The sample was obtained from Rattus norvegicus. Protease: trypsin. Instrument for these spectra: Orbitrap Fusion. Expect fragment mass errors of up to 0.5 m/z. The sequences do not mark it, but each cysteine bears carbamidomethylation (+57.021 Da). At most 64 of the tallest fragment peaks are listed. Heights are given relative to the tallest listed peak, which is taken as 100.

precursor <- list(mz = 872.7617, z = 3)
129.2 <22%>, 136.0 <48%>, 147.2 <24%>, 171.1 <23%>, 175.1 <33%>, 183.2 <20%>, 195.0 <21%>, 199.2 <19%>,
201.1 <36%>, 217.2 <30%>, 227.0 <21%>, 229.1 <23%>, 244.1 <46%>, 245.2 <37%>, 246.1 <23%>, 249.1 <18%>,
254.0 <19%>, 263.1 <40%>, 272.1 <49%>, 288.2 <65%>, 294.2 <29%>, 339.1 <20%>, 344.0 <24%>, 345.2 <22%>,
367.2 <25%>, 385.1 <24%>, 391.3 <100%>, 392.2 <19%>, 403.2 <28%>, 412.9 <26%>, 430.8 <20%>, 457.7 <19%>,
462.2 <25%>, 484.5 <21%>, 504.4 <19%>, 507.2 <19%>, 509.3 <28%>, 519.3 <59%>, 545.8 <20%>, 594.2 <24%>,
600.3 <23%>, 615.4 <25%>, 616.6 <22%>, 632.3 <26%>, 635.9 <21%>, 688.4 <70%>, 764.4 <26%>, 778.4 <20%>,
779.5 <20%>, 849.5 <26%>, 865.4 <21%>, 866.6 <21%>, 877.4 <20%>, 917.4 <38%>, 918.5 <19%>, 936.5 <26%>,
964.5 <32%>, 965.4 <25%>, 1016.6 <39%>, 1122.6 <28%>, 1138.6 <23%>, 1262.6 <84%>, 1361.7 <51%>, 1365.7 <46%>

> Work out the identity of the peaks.
Y immonium at 136.0, y1 at 147.2, y2 at 294.2, y3 at 391.3, y3 iso1 at 392.2, y4 at 462.2, y9(2+) at 504.4, y5 at 519.3, b5 at 615.4, y6 at 632.3, b6 at 778.4, b7 at 849.5, b16(2+) or a8 at 936.5, b8 at 964.5, b8 iso1 at 965.4, b10 at 1122.6, y10 at 1138.6, b12 at 1365.7

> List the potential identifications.
VRIDMYADGTQDLMMMIIGAPFK (0.99)